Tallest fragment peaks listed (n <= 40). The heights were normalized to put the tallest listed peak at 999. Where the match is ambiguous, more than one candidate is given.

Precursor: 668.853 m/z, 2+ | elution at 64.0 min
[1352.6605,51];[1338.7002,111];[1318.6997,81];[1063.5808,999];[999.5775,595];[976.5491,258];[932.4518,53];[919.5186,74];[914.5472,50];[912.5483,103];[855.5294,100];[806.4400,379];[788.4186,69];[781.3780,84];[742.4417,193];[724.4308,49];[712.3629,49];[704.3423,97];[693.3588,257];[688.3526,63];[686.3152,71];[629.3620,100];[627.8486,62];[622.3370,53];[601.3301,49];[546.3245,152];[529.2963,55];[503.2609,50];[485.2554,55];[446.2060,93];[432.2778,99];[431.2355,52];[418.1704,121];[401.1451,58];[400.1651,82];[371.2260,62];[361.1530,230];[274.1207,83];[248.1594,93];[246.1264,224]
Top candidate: C(cam)LSGLLM(ox)NAITK
Estimated probability: 99%
Explained intensity: 80%
Cleavages seen: 8 of 11
Neutral mass: 1335.691 Da
Assigned peaks:
- a2, 246.13
- y2, 248.16
- b2, 274.12
- b3, 361.15
- int. LSGL, 371.23
- b4-H2O, 400.17
- b4, 418.17
- y4, 432.28
- int. LM(ox)NA, 446.21
- y5-NH3, 529.30
- y5, 546.32
- y6-CH4SO, 629.36
- y6, 693.36
- y7-CH4SO, 742.44
- y7-H2O, 788.42
- y7, 806.44
- y8-CH4SO, 855.53
- y9-CH4SO, 912.55
- y8, 919.52
- y9, 976.55
- y10-CH4SO, 999.58
- y10, 1063.58

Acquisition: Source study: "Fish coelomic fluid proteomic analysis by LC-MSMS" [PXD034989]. Proteins were subjected to digestion with trypsin. Spectra were acquired on timsTOF Pro.